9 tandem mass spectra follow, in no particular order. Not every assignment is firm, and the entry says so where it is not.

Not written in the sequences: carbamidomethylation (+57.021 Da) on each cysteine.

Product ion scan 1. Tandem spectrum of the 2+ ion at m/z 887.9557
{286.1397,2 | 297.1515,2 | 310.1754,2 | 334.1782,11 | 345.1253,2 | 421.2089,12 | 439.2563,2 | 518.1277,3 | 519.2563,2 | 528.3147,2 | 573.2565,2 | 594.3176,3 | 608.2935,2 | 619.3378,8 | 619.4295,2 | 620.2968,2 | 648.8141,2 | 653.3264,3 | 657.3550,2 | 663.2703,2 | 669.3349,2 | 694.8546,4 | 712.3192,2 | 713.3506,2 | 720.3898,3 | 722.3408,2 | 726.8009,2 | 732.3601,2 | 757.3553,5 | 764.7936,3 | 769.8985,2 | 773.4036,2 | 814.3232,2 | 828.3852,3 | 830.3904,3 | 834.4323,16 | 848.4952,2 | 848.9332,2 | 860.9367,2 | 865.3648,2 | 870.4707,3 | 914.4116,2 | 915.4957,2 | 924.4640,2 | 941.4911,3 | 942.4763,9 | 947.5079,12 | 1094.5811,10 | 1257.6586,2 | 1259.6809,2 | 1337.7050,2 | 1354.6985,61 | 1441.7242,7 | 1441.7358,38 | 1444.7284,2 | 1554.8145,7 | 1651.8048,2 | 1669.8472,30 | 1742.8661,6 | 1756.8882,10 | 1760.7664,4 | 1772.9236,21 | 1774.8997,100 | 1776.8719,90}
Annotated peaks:
334.1782,b3
421.2089,b4
619.3378,y5
669.3349,y11-NH3++
713.3506,b12-H2O++
720.3898,y6
828.3852,b7
834.4323,y7
941.4911,b8
947.5079,y8
1094.5811,y9
1257.6586,y10
1354.6985,y11
1441.7358,y12
1554.8145,y13
1774.8997,p
Proposed peptides:
1. GYISPYFINTSK[+72.0211]GQK	50%
2. GYISPYFINTSKGQK[+72.0211]	35%
Positional isomers that this scan does not fully resolve.
Protein match: 60 kDa heat shock protein, mitochondrial (Hspd1, P63038)

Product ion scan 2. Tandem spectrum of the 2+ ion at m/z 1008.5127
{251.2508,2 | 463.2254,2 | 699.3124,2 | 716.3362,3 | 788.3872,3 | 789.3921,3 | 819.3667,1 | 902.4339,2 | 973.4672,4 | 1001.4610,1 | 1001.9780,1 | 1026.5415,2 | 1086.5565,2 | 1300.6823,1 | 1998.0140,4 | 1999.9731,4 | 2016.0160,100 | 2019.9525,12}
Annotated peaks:
463.2254,y5
699.3124,b7-NH3
716.3362,b7
788.3872,y8
902.4339,y9
973.4672,y10
1086.5565,y11
1300.6823,y12
2016.0160,p
Proposed peptides:
1. QMSGAQIK[+86.0368]IANPVEGSSGR	40%

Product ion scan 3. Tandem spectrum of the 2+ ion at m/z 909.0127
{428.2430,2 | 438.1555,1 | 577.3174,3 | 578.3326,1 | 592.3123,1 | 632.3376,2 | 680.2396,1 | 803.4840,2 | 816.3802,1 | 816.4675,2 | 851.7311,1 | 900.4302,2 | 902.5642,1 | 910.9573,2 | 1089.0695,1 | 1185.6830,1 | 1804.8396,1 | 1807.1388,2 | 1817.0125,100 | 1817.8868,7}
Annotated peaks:
428.2430,y7-NH3++
632.3376,b5
816.4675,b7
1185.6830,y10
1817.0125,p
Proposed peptides:
1. KFDQLLAEEK[+86.0368]AAVLR	35%

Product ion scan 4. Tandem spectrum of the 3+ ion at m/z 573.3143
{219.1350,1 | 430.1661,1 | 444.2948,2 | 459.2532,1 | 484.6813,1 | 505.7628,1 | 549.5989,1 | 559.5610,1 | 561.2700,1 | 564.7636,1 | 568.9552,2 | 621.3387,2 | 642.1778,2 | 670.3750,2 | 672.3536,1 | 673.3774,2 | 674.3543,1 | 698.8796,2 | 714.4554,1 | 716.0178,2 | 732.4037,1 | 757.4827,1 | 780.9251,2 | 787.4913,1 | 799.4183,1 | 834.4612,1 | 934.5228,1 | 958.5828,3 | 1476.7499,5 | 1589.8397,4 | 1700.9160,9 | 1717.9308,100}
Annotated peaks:
459.2532,y3
621.3387,b10-H2O++
670.3750,b6
673.3774,y4
674.3543,y10++
698.8796,b11++
799.4183,b7
1476.7499,y11
1589.8397,y12
1717.9308,p
Proposed peptides:
1. KIEEGIEFVK[+86.0368]HFR	40%

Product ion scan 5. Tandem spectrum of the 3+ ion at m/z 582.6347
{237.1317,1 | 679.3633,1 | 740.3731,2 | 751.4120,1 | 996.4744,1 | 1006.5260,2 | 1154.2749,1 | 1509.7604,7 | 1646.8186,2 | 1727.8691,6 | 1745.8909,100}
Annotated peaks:
237.1317,b2
740.3731,y6
996.4744,y8
1006.5260,b8
1509.7604,y12
1646.8186,y13
1745.8909,p
Proposed peptides:
1. VHLDK[+86.0368]AQQNNVEHK	35%

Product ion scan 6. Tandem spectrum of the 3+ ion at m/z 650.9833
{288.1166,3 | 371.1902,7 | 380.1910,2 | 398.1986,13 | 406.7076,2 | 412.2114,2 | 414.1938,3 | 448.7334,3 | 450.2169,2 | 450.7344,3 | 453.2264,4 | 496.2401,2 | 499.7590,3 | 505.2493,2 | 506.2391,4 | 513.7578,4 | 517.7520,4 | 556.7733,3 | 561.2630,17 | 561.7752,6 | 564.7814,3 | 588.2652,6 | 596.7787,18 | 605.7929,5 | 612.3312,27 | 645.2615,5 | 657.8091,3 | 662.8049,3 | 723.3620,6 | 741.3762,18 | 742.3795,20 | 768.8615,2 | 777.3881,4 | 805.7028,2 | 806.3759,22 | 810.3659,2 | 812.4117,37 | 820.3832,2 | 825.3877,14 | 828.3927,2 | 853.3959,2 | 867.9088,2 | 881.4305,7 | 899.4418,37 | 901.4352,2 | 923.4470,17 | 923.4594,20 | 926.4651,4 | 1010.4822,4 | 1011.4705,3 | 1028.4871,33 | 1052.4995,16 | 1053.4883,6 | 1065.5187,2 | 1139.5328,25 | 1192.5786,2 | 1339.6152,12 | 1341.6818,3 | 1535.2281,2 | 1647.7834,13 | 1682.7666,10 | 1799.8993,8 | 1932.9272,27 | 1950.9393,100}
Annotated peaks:
288.1166,internal ESA
371.1902,y5++
380.1910,y3-H2O
398.1986,y3
406.7076,y6++
453.2264,b9-H2O++
506.2391,y8-NH3++
517.7520,b10-H2O++
561.2630,b11-H2O++
596.7787,b12-H2O++
605.7929,b12++
612.3312,y4
723.3620,y5-H2O
741.3762,y5
768.8615,b14-NH3++
777.3881,b14++
806.3759,b8-H2O
812.4117,y6
853.3959,y15-H2O++
881.4305,y7-H2O
899.4418,y7
923.4594,b9
1010.4822,y8-H2O
1011.4705,y8-NH3
1028.4871,y8
1052.4995,b10
1139.5328,b11
1192.5786,b12-H2O
1339.6152,b13
1682.7666,b15
1950.9393,p
Proposed peptides:
1. NIIHGSDSVESAEK[+86.0368]EIH	40%

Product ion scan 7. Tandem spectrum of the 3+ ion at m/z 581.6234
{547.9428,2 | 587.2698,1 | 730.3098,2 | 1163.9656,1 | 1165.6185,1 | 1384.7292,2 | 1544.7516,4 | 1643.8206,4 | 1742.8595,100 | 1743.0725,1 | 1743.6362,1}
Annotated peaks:
547.9428,y13+++
587.2698,y5
730.3098,b6
1384.7292,y11
1544.7516,y12
1742.8595,p
Proposed peptides:
1. TPCEEILVK[+86.0368]HMGSR	35%

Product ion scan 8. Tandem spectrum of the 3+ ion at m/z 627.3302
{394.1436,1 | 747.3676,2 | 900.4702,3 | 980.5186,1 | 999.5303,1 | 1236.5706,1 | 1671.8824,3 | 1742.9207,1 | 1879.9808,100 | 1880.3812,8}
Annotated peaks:
900.4702,y7
980.5186,b10
999.5303,y8
1671.8824,y15
1742.9207,y16
1879.9808,p
Proposed peptides:
1. HAVSEGTKAVTK[+86.0368]YTSSK	30%

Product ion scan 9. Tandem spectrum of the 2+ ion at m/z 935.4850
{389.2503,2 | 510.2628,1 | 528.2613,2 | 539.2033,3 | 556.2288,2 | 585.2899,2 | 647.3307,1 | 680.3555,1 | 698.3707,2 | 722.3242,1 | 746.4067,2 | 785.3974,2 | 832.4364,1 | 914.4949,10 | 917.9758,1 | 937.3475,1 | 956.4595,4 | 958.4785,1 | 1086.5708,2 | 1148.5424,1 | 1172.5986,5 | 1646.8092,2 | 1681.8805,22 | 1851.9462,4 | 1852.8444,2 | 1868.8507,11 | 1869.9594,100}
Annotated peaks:
389.2503,y2
510.2628,b5-H2O
528.2613,b5
585.2899,b6
680.3555,b7-H2O
698.3707,b7
746.4067,y5
785.3974,b8
832.4364,y15-H2O++
914.4949,y7
956.4595,b10
1172.5986,y10
1681.8805,y15
1869.9594,p
Proposed peptides:
1. TSPIEGLSGNPADLEK[+86.0368]R	90%
Chemical formula: C79H132N22O30
Precursor error: +4.0 ppm
Protein match: Plasma membrane calcium-transporting ATPase 4 (Atp2b4, Q6Q477)

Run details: The sample is from Mus musculus. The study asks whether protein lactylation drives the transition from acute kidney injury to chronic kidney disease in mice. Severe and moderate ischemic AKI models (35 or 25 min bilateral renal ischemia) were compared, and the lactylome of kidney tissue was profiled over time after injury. enzyme=trypsin. The data come from timsTOF Pro. Fragment peaks have been charge-reduced to 1+ wherever their charge could be determined.